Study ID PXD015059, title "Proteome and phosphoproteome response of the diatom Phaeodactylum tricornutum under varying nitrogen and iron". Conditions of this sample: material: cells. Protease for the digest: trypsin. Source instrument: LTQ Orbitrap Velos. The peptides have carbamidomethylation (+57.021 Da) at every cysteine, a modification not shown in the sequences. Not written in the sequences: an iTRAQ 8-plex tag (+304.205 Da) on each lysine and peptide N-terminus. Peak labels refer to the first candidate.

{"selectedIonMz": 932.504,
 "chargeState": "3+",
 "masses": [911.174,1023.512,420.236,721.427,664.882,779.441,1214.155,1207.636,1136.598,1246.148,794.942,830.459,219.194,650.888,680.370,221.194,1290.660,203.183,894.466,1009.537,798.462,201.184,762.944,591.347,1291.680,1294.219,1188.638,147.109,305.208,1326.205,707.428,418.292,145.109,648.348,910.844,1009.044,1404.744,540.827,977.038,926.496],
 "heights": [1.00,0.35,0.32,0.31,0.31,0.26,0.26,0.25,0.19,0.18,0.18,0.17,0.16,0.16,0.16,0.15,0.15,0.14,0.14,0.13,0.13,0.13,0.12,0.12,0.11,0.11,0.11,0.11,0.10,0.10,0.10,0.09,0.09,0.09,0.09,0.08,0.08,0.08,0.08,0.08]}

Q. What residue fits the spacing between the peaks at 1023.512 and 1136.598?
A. The interval measures 113.086 and matches leucine or isoleucine (L/I), residue mass 113.084.

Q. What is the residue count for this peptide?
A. A total of 19 residues.

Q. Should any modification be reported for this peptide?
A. Yes. To report: oxidation on M8.

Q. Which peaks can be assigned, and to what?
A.
y6: 680.370
y7 +V: 779.441
y8 +D: 894.466
y9 +E: 1023.512
y10 +I: 1136.598
y11 +A: 1207.636
y18 2+: 1188.638
b1 +D: 420.236
b3 +VE: 648.348
b4 2+ +K: 540.827
b5 2+ +T: 591.347
b6 2+ +F: 664.882
b7 2+ +L: 721.427
b8 2+ +M(ox): 794.942
b9 2+ +A: 830.459
b12 2+ +IED: 1009.044
y12-CH4SO: 1290.660
prec-CH4SO 3+: 911.174
prec-H2O 3+: 926.496
b12 2+ isotope: 1009.537

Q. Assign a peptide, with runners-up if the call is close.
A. DVEKTFLM(ox)AIEDVFSITGR
Estimated confidence: confident

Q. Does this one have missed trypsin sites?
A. 1, located after K4.

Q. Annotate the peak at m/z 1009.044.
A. The peak at m/z 1009.044 is assigned to b12 2+, which represents the first 12 residues (DVEKTFLMAIED), charge 2+.

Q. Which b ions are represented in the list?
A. b1, b3, b4, b5, b6, b7, b8, b9 and b12.

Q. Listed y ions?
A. y6, y7, y8, y9, y10, y11 and y18.